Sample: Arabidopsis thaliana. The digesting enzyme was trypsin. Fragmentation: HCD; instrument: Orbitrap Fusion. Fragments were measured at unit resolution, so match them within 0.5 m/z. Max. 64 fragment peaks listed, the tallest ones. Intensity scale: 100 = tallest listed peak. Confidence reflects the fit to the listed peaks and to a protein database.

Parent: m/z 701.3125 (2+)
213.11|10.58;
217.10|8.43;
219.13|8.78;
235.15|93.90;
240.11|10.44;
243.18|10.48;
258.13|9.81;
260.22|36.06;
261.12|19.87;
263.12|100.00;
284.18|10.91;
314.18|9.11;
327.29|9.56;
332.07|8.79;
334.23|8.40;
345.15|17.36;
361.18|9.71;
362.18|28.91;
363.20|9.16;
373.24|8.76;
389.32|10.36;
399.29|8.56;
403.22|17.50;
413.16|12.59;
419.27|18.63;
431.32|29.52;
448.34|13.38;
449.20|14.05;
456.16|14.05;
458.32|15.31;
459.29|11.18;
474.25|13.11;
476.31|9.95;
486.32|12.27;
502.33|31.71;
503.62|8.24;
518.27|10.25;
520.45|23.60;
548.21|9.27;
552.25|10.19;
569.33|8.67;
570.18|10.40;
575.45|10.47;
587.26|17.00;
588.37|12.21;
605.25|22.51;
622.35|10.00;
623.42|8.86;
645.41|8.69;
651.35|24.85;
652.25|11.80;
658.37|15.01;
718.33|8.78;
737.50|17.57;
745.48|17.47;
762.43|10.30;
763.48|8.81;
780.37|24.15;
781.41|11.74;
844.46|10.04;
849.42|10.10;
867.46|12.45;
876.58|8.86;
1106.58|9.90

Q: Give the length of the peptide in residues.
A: It has 13 residues.

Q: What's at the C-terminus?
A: Glutamine [Q].

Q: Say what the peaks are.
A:
mz,ion
260.22,y2
361.18,y3
448.34,y4
622.35,y6
263.12,b2
362.18,b3
449.20,b4
651.35,b6
780.37,b7
867.46,b8
243.18,y2-17
518.27,y5-17
502.33,b5-18
762.43,b7-18
849.42,b8-18
235.15,a2
334.23,a3
431.32,y4-17 or b4-18
363.20,b3 M+1
652.25,b6 M+1
781.41,b7 M+1

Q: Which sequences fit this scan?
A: DFVSAMESSSTIQ, confident

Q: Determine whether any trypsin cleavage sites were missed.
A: It has none.